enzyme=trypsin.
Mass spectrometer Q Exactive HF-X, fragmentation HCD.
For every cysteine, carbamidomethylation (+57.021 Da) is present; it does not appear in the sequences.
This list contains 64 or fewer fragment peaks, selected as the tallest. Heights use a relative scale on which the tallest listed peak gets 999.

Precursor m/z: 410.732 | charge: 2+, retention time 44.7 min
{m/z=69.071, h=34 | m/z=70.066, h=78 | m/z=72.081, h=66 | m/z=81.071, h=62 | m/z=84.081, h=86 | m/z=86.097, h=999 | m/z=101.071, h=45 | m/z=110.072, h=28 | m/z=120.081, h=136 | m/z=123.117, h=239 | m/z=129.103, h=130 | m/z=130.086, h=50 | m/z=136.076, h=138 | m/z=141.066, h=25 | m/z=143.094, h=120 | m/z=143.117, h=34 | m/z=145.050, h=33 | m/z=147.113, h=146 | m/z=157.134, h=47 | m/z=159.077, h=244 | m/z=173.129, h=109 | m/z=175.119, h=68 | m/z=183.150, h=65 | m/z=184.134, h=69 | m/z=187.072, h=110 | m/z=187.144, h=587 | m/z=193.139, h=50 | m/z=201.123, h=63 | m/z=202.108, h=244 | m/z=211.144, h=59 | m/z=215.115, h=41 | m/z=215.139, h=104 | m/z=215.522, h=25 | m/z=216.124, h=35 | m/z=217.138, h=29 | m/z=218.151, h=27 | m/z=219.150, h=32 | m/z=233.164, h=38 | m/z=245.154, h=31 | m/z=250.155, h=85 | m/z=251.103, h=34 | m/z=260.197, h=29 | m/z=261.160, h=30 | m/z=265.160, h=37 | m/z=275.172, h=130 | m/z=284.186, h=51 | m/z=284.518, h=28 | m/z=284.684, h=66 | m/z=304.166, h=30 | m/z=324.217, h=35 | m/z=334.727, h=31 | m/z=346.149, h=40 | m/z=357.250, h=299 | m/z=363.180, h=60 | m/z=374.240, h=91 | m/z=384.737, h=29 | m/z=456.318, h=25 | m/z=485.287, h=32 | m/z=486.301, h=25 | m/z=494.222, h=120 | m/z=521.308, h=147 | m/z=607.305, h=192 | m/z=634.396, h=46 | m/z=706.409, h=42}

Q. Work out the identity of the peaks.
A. 147.113 y1, 218.151 y2, 275.172 y3, 374.240 y4, 521.308 y5, 261.160 y5^2, 634.396 y6, 187.072 b2, 129.103 y1-18, 130.086 y1-17, 201.123 y2-17, 159.077 a2, 304.166 internal FVG, 72.081 imm(V), 84.081 imm(K-17), 86.097 imm(L/I), 120.081 imm(F)

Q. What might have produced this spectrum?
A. DAIFVGAK
How sure: firm, 99%

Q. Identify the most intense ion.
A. The peak at m/z 86.097 is imm(L/I): the immonium ion of leucine or isoleucine.